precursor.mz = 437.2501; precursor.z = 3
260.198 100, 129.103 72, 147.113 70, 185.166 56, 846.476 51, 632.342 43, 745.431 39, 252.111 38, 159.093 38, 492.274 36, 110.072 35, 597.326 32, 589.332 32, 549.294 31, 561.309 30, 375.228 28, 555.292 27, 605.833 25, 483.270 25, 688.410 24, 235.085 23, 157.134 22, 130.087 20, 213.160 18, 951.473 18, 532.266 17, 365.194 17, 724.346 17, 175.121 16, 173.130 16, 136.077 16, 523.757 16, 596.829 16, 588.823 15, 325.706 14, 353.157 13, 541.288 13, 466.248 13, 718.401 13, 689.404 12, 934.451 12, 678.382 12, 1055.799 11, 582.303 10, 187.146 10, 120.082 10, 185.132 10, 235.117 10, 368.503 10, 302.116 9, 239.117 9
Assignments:
  147.11 y1 +K
  260.20 y2 +L
  375.23 y3 +D
  561.31 y4 +W
  632.34 y5 +A
  745.43 y6 +L
  846.48 y7 +T
  492.27 y8(2+) +H
  549.29 y9(2+) +N
  605.83 y10(2+) +L
  213.16 b2 +VL
  678.38 b6
  129.10 y1-H2O
  130.09 y1-NH3
  483.27 y8-H2O(2+)
  596.83 y10-H2O(2+)
  597.33 y10-NH3(2+)
  185.17 a2
  239.12 internal HT
  252.11 internal NH
  302.12 internal WD
  353.16 internal NHT
  365.19 internal LNH
  110.07 imm H
  159.09 imm W
Candidate peptides:
#1 VLNHTLAWDLK (confidence 0.99)
Mods: none
Mass error: +7.2 ppm
Share of listed intensity explained: 68%
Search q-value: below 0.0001
Source protein: DUF2442 domain-containing protein (DEACI_3338, A0A8S0W9J9)
Residues: 56-66
Protein's organism: Acididesulfobacillus acetoxydans

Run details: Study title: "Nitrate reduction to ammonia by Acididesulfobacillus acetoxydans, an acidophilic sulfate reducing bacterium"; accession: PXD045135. Taxon: Acididesulfobacillus acetoxydans. Proteolysis was carried out with trypsin. Fragment spectra were generated by HCD and measured on Orbitrap Exploris 480.